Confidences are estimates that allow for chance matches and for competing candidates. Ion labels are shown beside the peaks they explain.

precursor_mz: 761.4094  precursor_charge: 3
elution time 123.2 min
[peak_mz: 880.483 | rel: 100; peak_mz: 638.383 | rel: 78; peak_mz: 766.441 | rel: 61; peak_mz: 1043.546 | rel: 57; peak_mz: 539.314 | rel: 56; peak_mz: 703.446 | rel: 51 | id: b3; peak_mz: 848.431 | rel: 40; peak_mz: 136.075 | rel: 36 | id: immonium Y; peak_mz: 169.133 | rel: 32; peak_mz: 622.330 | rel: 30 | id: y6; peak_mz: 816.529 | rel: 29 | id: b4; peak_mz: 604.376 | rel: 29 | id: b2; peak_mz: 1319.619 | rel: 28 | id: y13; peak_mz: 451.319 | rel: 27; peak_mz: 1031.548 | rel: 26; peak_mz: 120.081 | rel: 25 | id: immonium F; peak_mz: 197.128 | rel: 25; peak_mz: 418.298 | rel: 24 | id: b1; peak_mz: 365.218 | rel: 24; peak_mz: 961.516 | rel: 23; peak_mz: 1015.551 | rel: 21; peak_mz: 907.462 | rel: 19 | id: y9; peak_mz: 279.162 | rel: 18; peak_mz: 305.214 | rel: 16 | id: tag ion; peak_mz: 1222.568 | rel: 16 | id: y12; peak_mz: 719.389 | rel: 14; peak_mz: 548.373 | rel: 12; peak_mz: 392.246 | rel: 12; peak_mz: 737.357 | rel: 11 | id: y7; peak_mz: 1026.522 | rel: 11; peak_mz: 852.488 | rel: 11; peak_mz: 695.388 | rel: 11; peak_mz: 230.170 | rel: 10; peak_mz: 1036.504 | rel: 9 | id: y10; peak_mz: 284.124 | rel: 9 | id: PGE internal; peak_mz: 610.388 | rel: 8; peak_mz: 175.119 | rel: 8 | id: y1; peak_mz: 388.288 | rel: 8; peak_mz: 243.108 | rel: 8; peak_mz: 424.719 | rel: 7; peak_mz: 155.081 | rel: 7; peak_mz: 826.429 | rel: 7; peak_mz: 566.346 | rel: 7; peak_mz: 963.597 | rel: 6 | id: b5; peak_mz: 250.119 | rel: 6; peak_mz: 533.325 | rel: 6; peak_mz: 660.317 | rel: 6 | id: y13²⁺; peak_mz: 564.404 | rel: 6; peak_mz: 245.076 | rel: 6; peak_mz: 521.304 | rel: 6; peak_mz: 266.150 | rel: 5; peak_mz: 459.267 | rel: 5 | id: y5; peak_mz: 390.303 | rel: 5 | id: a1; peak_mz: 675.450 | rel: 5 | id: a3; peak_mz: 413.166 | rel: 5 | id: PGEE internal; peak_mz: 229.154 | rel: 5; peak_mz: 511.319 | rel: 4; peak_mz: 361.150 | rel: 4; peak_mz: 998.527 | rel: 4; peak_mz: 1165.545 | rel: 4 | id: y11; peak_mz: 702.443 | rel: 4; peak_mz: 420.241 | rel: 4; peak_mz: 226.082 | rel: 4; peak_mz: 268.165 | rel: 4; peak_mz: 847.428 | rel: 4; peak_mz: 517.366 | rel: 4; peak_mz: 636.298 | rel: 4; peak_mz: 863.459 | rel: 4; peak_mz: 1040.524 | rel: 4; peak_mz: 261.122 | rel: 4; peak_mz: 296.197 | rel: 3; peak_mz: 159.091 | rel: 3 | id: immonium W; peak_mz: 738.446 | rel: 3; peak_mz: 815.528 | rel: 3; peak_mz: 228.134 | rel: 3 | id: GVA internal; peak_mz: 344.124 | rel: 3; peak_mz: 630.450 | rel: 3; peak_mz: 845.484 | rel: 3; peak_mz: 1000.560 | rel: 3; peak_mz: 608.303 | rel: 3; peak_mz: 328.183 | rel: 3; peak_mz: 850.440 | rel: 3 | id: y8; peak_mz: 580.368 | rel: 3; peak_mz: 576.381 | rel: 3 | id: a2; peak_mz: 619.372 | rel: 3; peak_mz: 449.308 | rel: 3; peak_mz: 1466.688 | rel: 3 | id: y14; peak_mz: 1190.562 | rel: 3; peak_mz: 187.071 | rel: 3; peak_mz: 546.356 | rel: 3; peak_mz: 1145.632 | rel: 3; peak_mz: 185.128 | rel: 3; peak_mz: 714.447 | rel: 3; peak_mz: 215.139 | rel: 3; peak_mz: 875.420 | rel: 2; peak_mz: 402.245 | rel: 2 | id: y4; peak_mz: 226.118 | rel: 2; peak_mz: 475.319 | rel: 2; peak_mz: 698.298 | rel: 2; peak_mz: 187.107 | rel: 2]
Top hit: (+304.21)-LWVIFPGEEGLDYGGVAR
ID confidence: 99%
Other contenders: none
Modified residues: a TMTpro tag on the N-terminus | Molecular formula: C101[13C]7H161N23[15N]2O29 | Mass error: -0.2 ppm | Intensity explained: 31% | Bond coverage: 15 of 17 | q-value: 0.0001 | Protein: E3 ubiquitin-protein ligase Itchy (Itch, Q8C863) | Residues: 538-555 | Protein's organism: Mus musculus
Likely interfering peptide: (+304.21)-DLADELALVDVMEDK(+304.21) (3+), giving y1 451.319, b2 533.325, y2 566.346, y3 695.388, b4 719.389, y4 826.429, b5 848.431, b6 961.516, y6 1040.524, b8 1145.632

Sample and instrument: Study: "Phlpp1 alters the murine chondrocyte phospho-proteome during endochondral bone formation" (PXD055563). Species of origin: Mus musculus. Proteins were digested with trypsin. Acquisition instrument: Orbitrap Fusion Lumos.